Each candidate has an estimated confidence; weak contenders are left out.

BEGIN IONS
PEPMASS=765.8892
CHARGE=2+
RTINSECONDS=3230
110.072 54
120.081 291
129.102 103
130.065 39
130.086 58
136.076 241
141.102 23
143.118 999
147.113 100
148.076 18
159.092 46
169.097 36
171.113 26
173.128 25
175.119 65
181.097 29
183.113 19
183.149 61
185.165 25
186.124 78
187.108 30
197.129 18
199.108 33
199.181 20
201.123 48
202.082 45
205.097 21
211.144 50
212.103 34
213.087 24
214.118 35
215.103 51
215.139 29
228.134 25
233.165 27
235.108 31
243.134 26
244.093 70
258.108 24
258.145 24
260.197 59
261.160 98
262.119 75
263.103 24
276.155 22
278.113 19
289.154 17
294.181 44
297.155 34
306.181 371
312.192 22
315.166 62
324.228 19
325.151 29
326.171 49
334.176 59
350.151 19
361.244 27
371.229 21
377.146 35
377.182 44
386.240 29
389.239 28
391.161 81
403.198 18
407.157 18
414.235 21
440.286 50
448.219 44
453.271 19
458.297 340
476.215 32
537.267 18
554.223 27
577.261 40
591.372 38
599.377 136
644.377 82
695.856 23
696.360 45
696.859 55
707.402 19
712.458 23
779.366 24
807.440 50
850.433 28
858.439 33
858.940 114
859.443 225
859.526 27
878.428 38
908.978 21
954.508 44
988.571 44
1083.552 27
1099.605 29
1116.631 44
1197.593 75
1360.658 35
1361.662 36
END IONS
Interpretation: (cam)-LYNEFYWPTLK [90%]
Monoisotopic mass: 1529.7555 Da
Precursor error: +5.5 ppm
Explained intensity: 58%
Source protein: Uroporphyrinogen decarboxylase (URO-D) domain-containing protein (TEPIRE1_0336, U4QIK4)
Taxon: Tepidanaerobacter acetatoxydans
Observed mass: 1529.764 Da
Interpreted peaks: 147.113 (y1), 260.197 (y2), 361.244 (y3), 458.297 (y4), 644.377 (y5), 807.440 (y6), 954.508 (y7), 1083.552 (y8), 1197.593 (y9), 1360.658 (y10), 171.113 (b1), 334.176 (b2), 448.219 (b3), 577.261 (b4), 129.102 (y1-H2O), 130.086 (y1-NH3), 440.286 (y4-H2O), 143.118 (a1), 306.181 (a2), 181.097 (int. PT-H2O), 197.129 (int. TL-H2O), 199.108 (int. PT), 215.139 (int. TL), 244.093 (int. NE), 278.113 (int. YN), 294.181 (int. PTL-H2O), 312.192 (int. PTL), 350.151 (int. YW), 391.161 (int. NEF), 407.157 (int. YNE), 554.223 (int. YNEF), 120.081 (F immonium), 136.076 (Y immonium), 159.092 (W immonium), 1361.662 (y10 iso1)

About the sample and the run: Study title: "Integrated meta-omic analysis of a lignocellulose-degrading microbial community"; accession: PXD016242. The sample: organism: SEM1b microbial consortium (Ruminiclostridium thermocellum, Coprothermobacter proteolyticus, Methanothermobacter thermautotrophicus and others); material: cells from culture; medium: spruce cellulose medium; time: 23 h. Proteolysis was carried out with trypsin. Spectra from Q Exactive, fragmentation method HCD.